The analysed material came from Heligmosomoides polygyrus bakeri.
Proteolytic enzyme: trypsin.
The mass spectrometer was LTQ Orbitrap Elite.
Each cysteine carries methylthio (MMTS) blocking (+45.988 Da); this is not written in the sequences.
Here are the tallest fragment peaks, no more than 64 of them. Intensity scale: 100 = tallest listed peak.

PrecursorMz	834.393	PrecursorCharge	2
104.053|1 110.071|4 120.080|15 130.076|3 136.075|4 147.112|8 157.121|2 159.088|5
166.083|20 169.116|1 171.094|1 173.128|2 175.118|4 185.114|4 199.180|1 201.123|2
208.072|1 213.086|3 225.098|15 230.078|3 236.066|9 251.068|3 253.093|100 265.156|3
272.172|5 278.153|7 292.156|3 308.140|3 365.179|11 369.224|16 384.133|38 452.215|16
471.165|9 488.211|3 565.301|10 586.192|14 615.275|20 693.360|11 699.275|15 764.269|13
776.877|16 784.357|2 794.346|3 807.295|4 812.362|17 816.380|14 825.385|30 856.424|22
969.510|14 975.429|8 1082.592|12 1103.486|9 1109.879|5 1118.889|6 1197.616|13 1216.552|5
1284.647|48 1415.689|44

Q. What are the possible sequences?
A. DHMSDLLYQLSSMK
Estimated probability: 0.99

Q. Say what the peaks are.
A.
| m/z | ion |
|---|---|
| 104.053 | M immonium |
| 110.071 | H immonium |
| 136.075 | Y immonium |
| 147.112 | y1 |
| 173.128 | internal-LS-28 |
| 201.123 | internal-LS |
| 225.098 | a2 |
| 253.093 | b2 |
| 278.153 | y2 |
| 384.133 | b3 |
| 452.215 | y4 |
| 471.165 | b4 |
| 488.211 | b8^2+ |
| 565.301 | y5 |
| 586.192 | b5 |
| 693.360 | y6 |
| 699.275 | b6 |
| 776.877 | y13^2+ |
| 794.346 | b7-18 |
| 812.362 | b7 |
| 825.385 | precursor-18^2+ |
| 856.424 | y7 |
| 969.510 | y8 |
| 975.429 | b8 |
| 1082.592 | y9 |
| 1103.486 | b9 |
| 1197.616 | y10 |
| 1284.647 | y11 |
| 1415.689 | y12 |

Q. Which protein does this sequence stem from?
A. H(+)-transporting two-sector ATPase (HPBE_LOCUS13670, A0A3P8AYE2), residues 542 to 555.

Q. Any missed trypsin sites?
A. No, none.

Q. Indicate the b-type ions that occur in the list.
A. b2, b3, b4, b5, b6, b7, b8 and b9.